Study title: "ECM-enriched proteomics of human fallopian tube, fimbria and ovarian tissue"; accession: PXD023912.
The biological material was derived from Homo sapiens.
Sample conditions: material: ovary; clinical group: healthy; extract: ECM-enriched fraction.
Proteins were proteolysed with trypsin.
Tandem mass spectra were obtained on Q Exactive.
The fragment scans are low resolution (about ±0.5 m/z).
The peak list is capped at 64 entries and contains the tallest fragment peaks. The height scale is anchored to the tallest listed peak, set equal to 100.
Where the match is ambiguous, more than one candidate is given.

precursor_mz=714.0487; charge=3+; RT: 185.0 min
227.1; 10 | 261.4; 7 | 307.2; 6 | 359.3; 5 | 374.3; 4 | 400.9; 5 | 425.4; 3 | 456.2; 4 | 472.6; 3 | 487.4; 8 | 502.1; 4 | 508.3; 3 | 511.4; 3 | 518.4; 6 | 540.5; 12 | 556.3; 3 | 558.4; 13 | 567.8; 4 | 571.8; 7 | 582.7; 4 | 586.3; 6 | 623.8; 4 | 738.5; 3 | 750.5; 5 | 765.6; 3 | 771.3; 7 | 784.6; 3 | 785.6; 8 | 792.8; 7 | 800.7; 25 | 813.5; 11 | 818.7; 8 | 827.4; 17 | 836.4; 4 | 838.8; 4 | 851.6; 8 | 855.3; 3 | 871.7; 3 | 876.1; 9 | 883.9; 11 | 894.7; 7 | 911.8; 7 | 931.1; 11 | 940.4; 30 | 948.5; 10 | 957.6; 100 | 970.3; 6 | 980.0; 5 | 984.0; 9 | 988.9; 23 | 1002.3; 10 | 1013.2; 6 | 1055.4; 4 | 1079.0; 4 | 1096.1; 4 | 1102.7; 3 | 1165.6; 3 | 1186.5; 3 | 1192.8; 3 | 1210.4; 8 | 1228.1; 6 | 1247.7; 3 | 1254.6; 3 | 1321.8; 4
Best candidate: ILPDTPQEPFALW(ox)EILNK
P(correct): 65%
Close rivals: ILPDTPQEP(ox)FALWEILNK (confidence 5%)
Too few site-determining ions to place the modification firmly.
Annotated peaks for the first candidate: 957.6: y16^2+, 940.4: b16^2+, 800.7: y13^2+ or y6-H2O, 988.9: b17-H2O^2+, 827.4: b14^2+, 540.5: b5, 883.9: b15^2+, 948.5: y16-H2O^2+, 227.1: b2, 487.4: y4, 818.7: b14-H2O^2+ or y6, 851.6: y14^2+, 261.4: y2, 894.7: b8, 374.3: y3, 623.8: y10^2+, 765.6: b7